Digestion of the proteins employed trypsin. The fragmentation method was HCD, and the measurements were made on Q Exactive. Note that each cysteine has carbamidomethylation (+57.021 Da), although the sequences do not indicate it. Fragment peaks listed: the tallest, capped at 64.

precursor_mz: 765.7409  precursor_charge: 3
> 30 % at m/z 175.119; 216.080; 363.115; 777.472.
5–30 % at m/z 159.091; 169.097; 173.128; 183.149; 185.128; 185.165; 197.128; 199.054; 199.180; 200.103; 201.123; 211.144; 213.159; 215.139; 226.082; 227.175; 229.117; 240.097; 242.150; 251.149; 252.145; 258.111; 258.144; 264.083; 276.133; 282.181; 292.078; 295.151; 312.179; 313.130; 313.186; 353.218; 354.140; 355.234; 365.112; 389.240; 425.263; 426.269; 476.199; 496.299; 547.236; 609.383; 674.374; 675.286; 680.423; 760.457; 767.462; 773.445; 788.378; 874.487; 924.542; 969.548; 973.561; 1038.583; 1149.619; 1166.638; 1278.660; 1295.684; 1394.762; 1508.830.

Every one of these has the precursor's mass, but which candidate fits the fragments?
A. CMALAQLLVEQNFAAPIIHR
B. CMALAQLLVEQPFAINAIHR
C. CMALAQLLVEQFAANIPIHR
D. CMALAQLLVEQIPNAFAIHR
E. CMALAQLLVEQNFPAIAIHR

E, CMALAQLLVEQNFPAIAIHR. The b and y ions that match come to 16 for A, 14 for B, 13 for C, 14 for D and 18 for E.

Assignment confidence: 0.99
Fragment annotation: 175.12 y1, 312.18 y2, 425.26 y3, 496.30 y4, 609.38 y5, 680.42 y6, 777.47 y7, 389.24 y7++, 924.54 y8, 1038.58 y9, 1166.64 y10, 1295.68 y11, 1394.76 y12, 292.08 b2, 363.12 b3, 476.20 b4, 547.24 b5, 788.38 b7, 295.15 y2-NH3, 1149.62 y10-NH3, 1278.66 y11-NH3, 264.08 a2, 169.10 internal PA, 185.13 internal AL, 185.17 internal LV-CO, 199.18 internal LL-CO, 200.10 internal AQ, 201.12 internal VE-CO, 213.16 internal LV, 227.18 internal LL, 229.12 internal VE, 242.15 internal QL, 251.15 internal IH, 282.18 internal PAI, 313.19 internal LAQ, 353.22 internal PAIA, 355.23 internal QLL, 426.27 internal LAQL
Looks chimeric with: WSGLLVTVGEVLEK, charge 2, m/z 765.43; its peaks: 674.37 y6, 773.45 y7, 874.49 y8, 973.56 y9